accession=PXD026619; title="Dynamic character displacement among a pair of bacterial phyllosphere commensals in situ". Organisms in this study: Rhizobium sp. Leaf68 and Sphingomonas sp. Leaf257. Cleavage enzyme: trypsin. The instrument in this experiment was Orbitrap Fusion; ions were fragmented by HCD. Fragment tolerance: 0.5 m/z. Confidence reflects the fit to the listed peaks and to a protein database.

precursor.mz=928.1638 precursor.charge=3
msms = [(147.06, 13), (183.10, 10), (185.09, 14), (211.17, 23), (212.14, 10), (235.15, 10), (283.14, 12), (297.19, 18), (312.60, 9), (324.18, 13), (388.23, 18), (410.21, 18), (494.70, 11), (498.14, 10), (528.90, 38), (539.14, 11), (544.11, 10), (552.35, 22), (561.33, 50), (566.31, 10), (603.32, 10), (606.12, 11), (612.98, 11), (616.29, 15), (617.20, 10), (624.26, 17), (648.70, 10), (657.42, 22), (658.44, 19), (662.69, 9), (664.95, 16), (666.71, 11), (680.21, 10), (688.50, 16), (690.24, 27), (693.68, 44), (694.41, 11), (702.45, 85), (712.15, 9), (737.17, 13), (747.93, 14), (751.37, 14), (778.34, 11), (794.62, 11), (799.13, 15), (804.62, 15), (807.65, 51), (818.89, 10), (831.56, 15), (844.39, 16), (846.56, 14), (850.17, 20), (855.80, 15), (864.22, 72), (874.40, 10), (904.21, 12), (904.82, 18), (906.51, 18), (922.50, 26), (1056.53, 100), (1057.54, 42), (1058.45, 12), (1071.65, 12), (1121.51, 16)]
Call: RPELKPTPSDPNAPLLPDLDIDVNR (fairly high)
Modified residues: none; Elemental formula: C122H200N34O40; Monoisotopic mass: 2781.4661 Da; Error: +1.2 ppm; Backbone bonds with an ion: 10 of 24; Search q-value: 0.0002; Protein match: DUF490 domain-containing protein (HKX05_04040, A0A7Y7URV1)
Fragment assignments: b5++ = 312.60, y3+ = 388.23, y9++ = 528.90, b10++ = 561.33, y5+ = 616.29, b5+ = 624.26, b12++ = 666.71, y12++ = 690.24, b13++ = 702.45, b14++ = 751.37, b15++ = 807.65, y15++ = 831.56, y7+ = 844.39, b16++ = 864.22, y9+ = 1056.53, y9+ isotope = 1057.54, b10+ = 1121.51